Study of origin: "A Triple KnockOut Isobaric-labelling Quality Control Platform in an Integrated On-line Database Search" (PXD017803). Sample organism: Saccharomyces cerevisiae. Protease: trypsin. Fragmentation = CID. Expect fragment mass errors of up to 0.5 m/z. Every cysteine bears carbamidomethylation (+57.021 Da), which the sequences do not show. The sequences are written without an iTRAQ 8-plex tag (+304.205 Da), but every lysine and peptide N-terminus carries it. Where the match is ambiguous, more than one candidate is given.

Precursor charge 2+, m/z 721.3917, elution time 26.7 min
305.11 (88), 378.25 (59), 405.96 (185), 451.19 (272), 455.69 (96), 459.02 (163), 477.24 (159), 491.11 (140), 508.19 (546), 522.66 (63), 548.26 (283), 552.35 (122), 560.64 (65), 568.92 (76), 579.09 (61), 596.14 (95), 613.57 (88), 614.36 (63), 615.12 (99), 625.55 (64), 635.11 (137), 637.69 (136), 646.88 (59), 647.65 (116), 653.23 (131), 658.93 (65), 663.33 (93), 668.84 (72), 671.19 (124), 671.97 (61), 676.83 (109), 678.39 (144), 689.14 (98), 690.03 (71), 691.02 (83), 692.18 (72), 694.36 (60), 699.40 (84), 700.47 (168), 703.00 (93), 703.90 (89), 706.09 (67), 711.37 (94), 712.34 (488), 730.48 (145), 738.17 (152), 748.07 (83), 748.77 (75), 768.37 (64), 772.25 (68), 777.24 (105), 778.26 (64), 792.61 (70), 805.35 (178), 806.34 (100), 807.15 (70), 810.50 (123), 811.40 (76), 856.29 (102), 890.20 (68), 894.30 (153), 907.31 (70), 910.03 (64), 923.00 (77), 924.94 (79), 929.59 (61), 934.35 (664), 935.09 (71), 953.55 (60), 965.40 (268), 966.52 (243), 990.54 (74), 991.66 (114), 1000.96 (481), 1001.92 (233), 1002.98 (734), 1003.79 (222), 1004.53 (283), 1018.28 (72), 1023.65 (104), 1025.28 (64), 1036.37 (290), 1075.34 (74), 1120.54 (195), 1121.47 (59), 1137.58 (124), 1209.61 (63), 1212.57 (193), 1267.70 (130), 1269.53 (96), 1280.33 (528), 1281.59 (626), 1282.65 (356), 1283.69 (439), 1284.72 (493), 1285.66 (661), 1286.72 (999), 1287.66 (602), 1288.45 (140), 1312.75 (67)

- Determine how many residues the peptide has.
  A total of 10 residues.

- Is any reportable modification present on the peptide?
  None to report.

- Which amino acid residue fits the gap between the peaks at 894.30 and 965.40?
  Here the gap is 71.10, a match for alanine (A) with its residue mass of 71.04.

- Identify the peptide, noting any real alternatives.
  TAASIGEWFR - 99%

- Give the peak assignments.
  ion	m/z
y3	508.19
y5	694.36
y7	894.30
y8	965.40
y9	1036.37
b2	477.24
b3	548.26
b6	805.35
b7	934.35
b8	1120.54
b9	1267.70
y2-NH3	305.11
y3-NH3	491.11
a1	378.25
precursor-H2O++	712.34
b6 isotope	806.34
b8 isotope	1121.47

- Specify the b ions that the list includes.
  b2, b3, b6, b7, b8 and b9.

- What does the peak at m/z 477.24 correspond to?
  Identity of m/z 477.24: b2 - the first 2 residues (TA), charge 1+.

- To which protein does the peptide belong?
  ATP synthase subunit alpha, mitochondrial (ATP1, P07251), residues 286 to 295.